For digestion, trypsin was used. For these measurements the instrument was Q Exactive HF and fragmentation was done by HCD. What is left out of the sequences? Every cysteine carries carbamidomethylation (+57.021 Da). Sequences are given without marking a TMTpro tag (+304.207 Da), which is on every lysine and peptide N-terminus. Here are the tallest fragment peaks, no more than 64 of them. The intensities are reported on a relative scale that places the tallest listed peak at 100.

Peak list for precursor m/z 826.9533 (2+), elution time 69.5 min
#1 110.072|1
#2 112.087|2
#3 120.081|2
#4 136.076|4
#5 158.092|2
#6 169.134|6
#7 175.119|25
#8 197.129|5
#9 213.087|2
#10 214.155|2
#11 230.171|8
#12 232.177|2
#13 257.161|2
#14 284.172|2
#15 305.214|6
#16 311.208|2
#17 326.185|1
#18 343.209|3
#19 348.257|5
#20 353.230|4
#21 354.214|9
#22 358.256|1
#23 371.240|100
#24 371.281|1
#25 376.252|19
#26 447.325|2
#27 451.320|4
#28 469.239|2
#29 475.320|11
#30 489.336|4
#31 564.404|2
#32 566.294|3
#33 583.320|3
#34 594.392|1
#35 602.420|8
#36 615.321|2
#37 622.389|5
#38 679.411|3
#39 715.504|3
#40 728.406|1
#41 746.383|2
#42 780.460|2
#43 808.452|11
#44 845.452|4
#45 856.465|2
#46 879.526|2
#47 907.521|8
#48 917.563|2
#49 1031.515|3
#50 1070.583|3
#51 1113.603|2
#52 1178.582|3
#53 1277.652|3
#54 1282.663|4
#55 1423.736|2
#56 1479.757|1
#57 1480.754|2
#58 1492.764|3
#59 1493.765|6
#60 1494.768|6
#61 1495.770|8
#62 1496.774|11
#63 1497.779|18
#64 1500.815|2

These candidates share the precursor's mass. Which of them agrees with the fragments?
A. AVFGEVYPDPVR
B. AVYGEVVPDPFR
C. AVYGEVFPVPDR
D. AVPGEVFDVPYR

A; AVFGEVYPDPVR.

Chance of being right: 99%
Fragment annotation:
112.087,R-17 immonium
120.081,F immonium
136.076,Y immonium
158.092,y_1-17
169.134,int(PV-28)
175.119,y_1
197.129,int(PV)
213.087,int(PD)
257.161,y_2-17
305.214,tag ion
348.257,a_1
353.230,y_3-18
354.214,y_3-17
371.240,y_3
376.252,b_1
447.325,a_2
469.239,y_4-17
475.320,b_2
566.294,y_5-17
583.320,y_5
594.392,a_3
622.389,b_3
679.411,b_4
746.383,y_6
780.460,a_5
808.452,b_5
845.452,y_7
879.526,a_6
907.521,b_6
1031.515,y_9
1070.583,b_7
1178.582,y_10
1277.652,y_11
1282.663,b_9